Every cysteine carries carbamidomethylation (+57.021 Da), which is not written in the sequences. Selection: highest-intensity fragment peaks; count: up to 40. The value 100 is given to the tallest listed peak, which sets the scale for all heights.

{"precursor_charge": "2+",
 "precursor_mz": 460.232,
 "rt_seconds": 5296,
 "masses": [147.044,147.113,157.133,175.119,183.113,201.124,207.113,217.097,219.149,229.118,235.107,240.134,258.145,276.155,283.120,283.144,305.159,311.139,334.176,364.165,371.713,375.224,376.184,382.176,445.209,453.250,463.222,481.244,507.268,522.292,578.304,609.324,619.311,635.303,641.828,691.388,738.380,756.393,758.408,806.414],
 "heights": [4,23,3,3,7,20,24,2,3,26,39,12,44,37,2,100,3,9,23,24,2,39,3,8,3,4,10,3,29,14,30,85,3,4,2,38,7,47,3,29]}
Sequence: YFSFVEK [99%]
Modified residues: none; Chemical formula: C46H62N8O12; Calculated monoisotopic mass: 918.4487 Da; Bonds covered: 6 of 6; Observed mass: 918.449 Da
Peaks accounted for: 283.144: a2, 609.324: y5, 756.393: y6, 258.145: y2-H2O, 235.107: internal FS, 375.224: y3, 276.155: y2, 364.165: internal FSF-H2O, 207.113: internal FS-CO, 334.176: internal SFV, 147.113: y1, 522.292: y4, 463.222: internal SFVE, 311.139: b2, 382.176: internal FSF, 738.380: y6-H2O, 481.244: internal FSFV, 376.184: internal FVE, 217.097: internal FS-H2O
Apparently also in the isolation window: IDLAGQFR, 2+, precursor 460.25. Ions: 175.119: y1, 229.118: b2, 507.268: y4, 578.304: y5, 691.388: y6, 806.414: y7

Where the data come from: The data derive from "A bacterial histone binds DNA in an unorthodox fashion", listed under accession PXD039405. Conditions of this sample: organism: Bdellovibrio bacteriovorus; material: cells; extract: whole cell extract; method: Q Exactive, HCD, 120 min gradient. The digest was prepared with trypsin. Peptide fragmentation: HCD.